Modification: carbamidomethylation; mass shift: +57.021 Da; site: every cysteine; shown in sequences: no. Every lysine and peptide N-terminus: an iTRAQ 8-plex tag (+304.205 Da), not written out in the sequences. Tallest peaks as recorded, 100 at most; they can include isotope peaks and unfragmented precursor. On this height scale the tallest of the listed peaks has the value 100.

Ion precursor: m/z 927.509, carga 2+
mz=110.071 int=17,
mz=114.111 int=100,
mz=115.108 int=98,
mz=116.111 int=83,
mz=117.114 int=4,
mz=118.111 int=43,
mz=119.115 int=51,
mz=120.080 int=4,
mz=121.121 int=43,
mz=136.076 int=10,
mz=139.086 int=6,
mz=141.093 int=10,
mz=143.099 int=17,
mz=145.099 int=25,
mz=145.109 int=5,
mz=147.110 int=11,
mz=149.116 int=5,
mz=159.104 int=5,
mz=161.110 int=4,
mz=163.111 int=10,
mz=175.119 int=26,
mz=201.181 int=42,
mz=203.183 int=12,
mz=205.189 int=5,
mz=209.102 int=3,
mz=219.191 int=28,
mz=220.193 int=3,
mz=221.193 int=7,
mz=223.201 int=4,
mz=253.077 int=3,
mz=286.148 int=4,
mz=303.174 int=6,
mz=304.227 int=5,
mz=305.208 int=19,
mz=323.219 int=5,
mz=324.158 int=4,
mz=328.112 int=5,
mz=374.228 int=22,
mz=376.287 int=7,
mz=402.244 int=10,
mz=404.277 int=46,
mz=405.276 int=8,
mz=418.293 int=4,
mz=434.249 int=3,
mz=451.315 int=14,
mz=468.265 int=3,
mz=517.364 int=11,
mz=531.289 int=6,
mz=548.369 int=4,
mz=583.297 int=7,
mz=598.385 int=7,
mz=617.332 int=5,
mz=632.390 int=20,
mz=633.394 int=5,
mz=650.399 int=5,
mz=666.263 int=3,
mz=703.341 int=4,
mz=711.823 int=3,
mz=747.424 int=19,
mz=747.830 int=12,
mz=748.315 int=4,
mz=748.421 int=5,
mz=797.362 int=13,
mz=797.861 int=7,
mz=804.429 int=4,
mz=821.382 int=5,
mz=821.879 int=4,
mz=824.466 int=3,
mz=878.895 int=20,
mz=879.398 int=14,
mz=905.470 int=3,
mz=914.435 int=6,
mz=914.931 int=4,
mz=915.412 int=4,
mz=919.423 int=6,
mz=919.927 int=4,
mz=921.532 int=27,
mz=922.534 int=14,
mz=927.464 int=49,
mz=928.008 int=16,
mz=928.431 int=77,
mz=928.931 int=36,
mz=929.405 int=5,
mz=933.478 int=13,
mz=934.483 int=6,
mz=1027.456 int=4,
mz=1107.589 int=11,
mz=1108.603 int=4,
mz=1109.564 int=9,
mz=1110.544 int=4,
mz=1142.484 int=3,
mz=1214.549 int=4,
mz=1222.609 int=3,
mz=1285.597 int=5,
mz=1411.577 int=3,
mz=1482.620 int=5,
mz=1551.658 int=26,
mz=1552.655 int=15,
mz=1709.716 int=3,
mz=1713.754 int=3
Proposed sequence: VIDN[Deamidated]GEPPEFK
Match confidence: 99%
PTMs: deamidation on N4
Chemical formula: C70[13C]14H132N18[15N]2O26
Share of listed intensity explained: 48%
Bond coverage: 9 of 10
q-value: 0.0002
Organism: Penaeus vannamei
Order not shown by the fragments: P8-E9
What each peak is: {"114.111": "tag reporter", "115.108": "tag reporter", "116.111": "tag reporter", "119.115": "tag reporter", "404.277": "b1", "118.111": "tag reporter", "121.121": "tag reporter", "921.532": "y5", "632.390": "b3", "305.208": "tag ion", "747.424": "b4", "451.315": "y1", "922.534": "y5 isotope", "933.478": "b6", "1107.589": "y7", "517.364": "b2", "1109.564": "b8-18", "405.276": "b1 isotope", "598.385": "y2", "376.287": "a1", "934.483": "b6 isotope", "633.394": "b3 isotope", "748.421": "b4 isotope", "804.429": "b5", "1110.544": "b8-17", "117.114": "tag reporter", "824.466": "y4", "1222.609": "y8"}

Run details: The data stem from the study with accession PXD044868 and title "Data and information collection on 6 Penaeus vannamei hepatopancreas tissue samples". The sample derives from Penaeus vannamei. The sample: material: hepatopancreas; treatment: white spot syndrome virus infection; time: 12 h post infection. Proteins were cut into peptides with trypsin. The instrument used was Q Exactive HF.